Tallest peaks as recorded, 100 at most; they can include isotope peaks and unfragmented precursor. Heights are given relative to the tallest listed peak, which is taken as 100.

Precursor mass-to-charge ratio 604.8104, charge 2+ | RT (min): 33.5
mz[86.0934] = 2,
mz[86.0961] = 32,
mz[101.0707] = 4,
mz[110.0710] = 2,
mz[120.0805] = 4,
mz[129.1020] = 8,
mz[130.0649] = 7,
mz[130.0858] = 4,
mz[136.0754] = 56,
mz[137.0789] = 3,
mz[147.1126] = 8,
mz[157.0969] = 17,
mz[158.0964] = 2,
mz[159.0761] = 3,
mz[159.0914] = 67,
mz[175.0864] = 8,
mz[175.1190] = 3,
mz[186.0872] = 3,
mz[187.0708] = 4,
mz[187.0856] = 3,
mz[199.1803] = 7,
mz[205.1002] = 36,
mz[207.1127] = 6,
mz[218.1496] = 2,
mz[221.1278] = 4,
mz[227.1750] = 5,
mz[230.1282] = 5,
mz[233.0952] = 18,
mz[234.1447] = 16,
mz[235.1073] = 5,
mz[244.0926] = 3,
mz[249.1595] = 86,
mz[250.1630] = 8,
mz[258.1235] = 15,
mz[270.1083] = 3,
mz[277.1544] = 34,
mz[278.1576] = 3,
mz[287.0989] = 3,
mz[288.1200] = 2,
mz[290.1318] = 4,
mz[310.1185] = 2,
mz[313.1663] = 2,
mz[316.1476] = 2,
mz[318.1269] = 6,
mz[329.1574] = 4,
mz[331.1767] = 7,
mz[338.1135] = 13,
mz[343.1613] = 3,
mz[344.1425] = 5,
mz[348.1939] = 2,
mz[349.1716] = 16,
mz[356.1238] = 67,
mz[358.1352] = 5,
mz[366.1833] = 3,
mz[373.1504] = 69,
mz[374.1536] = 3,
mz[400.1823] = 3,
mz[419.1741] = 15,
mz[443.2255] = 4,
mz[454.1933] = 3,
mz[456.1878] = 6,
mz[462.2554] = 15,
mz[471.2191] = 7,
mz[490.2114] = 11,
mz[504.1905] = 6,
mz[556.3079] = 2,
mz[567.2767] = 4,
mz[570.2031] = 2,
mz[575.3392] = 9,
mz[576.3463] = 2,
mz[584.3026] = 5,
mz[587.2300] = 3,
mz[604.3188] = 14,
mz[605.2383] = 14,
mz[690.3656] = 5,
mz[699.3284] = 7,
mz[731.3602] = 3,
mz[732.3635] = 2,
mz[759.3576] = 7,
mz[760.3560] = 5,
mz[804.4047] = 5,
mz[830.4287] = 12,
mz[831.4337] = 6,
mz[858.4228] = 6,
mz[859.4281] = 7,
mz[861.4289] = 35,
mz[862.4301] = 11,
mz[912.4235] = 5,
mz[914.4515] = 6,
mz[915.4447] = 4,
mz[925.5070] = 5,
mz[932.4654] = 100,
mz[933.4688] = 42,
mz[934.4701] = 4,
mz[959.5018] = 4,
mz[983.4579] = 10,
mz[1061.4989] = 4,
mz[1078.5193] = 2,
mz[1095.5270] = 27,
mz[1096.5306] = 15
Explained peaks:
147.11,y1 +K
234.14,y2 +S
349.17,y3 +D
462.26,y4 +I
575.34,y5 +L
690.37,y6 +D
804.40,y7 +N
861.43,y8 +G
932.47,y9 +A
1095.53,y10 +Y
277.15,b2 +IY
348.19,b3 +A
129.10,y1-H2O
130.09,y1-NH3
914.45,y9-H2O
249.16,a2
199.18,internal LI-CO
207.11,internal YA-CO
227.18,internal LI
235.11,internal YA
287.10,internal GND
316.15,internal IDS
343.16,internal NDL
358.14,internal AGND
400.18,internal GNDL
86.10,imm L/I
136.08,imm Y
137.08,imm Y M+1
250.16,a2 M+1
278.16,b2 M+1
576.35,y5 M+1
862.43,y8 M+1
933.47,y9 M+1
934.47,y9 M+2
1096.53,y10 M+1
Call: IYAGNDLIDSK
Estimated confidence: 0.99
PTMs: none
Molecular formula: C53H85N13O19
Precursor mass error: -1.8 ppm
Explained intensity: 50%
Bond coverage: 10 of 10
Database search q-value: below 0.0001
Protein: Adhesin (CUB97_05085, A0A2M8M8Y7)
Position in protein: 661-671
Neutral mass: 1207.606 Da
Stretches of unproven order: none

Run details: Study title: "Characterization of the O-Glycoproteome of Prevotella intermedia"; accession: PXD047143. The sample under study is from Prevotella intermedia ATCC 25611 = DSM 20706. Experimental condition: strain: ATCC 25611. Digested with trypsin. The experiment used Orbitrap Fusion Lumos as its mass spectrometer.